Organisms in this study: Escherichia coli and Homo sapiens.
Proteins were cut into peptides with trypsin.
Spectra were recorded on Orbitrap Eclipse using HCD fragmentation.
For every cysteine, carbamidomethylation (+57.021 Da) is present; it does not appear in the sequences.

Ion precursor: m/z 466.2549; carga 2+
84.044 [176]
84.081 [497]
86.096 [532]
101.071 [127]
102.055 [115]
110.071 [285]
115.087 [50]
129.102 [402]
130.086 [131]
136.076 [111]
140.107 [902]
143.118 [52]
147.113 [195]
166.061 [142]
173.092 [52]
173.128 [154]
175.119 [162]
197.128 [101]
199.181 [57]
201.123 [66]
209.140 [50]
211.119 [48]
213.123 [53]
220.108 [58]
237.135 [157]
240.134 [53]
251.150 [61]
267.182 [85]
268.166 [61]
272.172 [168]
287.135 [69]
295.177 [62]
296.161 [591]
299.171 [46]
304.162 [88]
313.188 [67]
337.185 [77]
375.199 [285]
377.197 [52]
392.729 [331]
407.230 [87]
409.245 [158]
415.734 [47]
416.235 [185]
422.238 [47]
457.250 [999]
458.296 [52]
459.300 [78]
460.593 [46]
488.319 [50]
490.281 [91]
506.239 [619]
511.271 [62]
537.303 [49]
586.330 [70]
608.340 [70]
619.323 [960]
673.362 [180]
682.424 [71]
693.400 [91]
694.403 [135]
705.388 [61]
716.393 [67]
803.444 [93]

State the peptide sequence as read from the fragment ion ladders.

The uncharged mass of the precursor at m/z 466.2549 (2+) is 930.495 Da.

y-ion ladder, read starting at the C-terminus, from H2O plus a proton (19.018):
y2 304.162: +285.144 = a mass that would fit E + R, or V + W
y3 375.199: +71.037 = A
y4 506.239: +131.040 = M
y5 619.323: +113.084 = L/I
y? 803.444: +184.121 = a mass that would fit A + L/I
End of the y ladder to MH+: 128.06 = Q

What the steps support is Q[gap 184.121]LMA[gap 285.144]; they leave the rest open. L is written for L/I.

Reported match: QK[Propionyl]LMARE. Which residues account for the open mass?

184.121 Da is K[Propionyl], whose residues add up to 184.121.
285.144 Da is RE, whose residues add up to 285.144.
Whole peptide: calculated 930.496 Da, measured 930.495.

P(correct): 90%
Peak annotations:
84.044 → imm(E-H2O)
86.096 → imm(L/I)
101.071 → a1+
102.055 → imm(E)
287.135 → y2-NH3+
295.177 → b2-H2O+
296.161 → b2-NH3+
304.162 → y2+
313.188 → b2+
375.199 → y3+
392.729 → b6++
409.245 → b3-NH3+
457.250 → p-H2O++
506.239 → y4+
619.323 → y5+
803.444 → y6+